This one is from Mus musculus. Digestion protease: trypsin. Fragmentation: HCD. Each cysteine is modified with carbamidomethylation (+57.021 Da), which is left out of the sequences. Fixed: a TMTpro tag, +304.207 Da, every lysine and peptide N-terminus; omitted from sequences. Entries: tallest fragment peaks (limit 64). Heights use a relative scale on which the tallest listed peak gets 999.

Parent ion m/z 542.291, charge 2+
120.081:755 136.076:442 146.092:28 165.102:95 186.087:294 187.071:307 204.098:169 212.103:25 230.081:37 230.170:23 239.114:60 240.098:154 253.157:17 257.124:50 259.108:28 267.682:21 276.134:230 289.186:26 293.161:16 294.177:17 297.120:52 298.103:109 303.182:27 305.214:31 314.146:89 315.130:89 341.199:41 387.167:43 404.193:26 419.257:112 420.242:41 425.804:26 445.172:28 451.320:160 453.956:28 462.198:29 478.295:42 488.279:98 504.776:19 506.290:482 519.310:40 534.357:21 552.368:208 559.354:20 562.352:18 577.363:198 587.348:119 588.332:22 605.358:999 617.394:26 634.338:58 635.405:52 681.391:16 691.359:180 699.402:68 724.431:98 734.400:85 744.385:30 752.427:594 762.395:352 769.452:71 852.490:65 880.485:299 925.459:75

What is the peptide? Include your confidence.
- NSVFQQG [98%]

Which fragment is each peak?
120.081 is imm. F | 186.087 is y2-18 | 187.071 is y2-17 | 204.098 is y2 | 257.124 is internal QQ | 276.134 is internal FQ | 305.214 is cleaved tag | 314.146 is y3-18 | 315.130 is y3-17 | 404.193 is internal FQQ | 419.257 is b1 | 462.198 is y4-17 | 478.295 is a2 | 488.279 is b2-18 | 506.290 is b2 | 577.363 is a3 | 587.348 is b3-18 | 588.332 is b3-17 | 605.358 is b3 | 724.431 is a4 | 752.427 is b4 | 852.490 is a5 | 880.485 is b5

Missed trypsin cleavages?
Missed cleavages: none.

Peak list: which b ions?
b1, b2, b3, b4 and b5.

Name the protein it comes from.
Sodium/potassium-transporting ATPase subunit alpha-1 (Atp1a1, Q8VDN2), residues 942 to 948 (not unique: other genes encoding it, 2).

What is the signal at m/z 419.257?
m/z 419.257 corresponds to b1, i.e. the first residue (N), charge 1+.